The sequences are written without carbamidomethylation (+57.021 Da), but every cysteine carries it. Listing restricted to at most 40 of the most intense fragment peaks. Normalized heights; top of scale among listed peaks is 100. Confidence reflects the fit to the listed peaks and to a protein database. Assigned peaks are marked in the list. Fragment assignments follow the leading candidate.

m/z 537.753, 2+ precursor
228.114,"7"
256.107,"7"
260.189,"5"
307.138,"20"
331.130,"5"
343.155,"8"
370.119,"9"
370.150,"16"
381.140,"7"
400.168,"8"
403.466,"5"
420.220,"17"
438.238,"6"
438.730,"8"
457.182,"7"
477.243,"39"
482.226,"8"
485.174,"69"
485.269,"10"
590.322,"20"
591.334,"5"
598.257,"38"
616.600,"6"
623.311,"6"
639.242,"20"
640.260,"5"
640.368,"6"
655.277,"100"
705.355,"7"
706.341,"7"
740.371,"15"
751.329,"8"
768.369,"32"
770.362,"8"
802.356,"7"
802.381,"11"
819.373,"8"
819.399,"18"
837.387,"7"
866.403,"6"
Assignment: unassigned
Measured neutral mass: 1073.491 Da

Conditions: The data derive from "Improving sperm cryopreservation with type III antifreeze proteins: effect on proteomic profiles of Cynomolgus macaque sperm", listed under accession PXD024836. Sample conditions: organism: Macaca fascicularis; material: sperm. Digestion: trypsin. Instrument | timsTOF Pro.